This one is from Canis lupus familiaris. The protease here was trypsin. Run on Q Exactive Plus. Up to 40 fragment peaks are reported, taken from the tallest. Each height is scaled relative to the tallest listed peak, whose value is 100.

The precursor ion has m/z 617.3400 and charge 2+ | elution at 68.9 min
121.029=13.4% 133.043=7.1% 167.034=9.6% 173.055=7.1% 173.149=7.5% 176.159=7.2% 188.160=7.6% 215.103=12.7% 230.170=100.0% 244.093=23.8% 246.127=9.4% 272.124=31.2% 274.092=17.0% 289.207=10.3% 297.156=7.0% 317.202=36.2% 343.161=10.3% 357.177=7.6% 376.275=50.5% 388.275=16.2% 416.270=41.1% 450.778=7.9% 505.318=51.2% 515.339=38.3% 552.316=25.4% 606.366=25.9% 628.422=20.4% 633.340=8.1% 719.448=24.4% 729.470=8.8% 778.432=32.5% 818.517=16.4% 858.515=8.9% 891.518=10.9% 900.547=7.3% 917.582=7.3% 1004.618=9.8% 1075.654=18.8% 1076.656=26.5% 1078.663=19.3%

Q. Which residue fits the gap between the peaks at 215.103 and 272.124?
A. The distance between the peaks is 57.021, which fits the residue mass of glycine (G), 57.021.

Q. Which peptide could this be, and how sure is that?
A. VDGALC[Carbamidomethyl]IEK[TMT6plex], probability 0.99

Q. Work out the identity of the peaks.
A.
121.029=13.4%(none) 133.043=7.1%(imm(C(cam))) 167.034=9.6%(none) 173.055=7.1%(none) 173.149=7.5%(none) 176.159=7.2%(none) 188.160=7.6%(none) 215.103=12.7%(b2) 230.170=100.0%(intact tag) 244.093=23.8%(DGA internal) 246.127=9.4%(none) 272.124=31.2%(b3) 274.092=17.0%(none) 289.207=10.3%(none) 297.156=7.0%(none) 317.202=36.2%(none) 343.161=10.3%(b4) 357.177=7.6%(DGAL internal) 376.275=50.5%(y1) 388.275=16.2%(none) 416.270=41.1%(none) 450.778=7.9%(none) 505.318=51.2%(y2) 515.339=38.3%(none) 552.316=25.4%(none) 606.366=25.9%(none) 628.422=20.4%(none) 633.340=8.1%(none) 719.448=24.4%(none) 729.470=8.8%(none) 778.432=32.5%(y4) 818.517=16.4%(none) 858.515=8.9%(none) 891.518=10.9%(y5) 900.547=7.3%(none) 917.582=7.3%(none) 1004.618=9.8%(none) 1075.654=18.8%(none) 1076.656=26.5%(none) 1078.663=19.3%(none)

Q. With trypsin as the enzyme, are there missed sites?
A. Missed cleavages: none.

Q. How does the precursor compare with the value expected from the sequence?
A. By calculation the m/z is 617.3392, which means an error of +1.4 ppm.

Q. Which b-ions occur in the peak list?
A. b2, b3 and b4.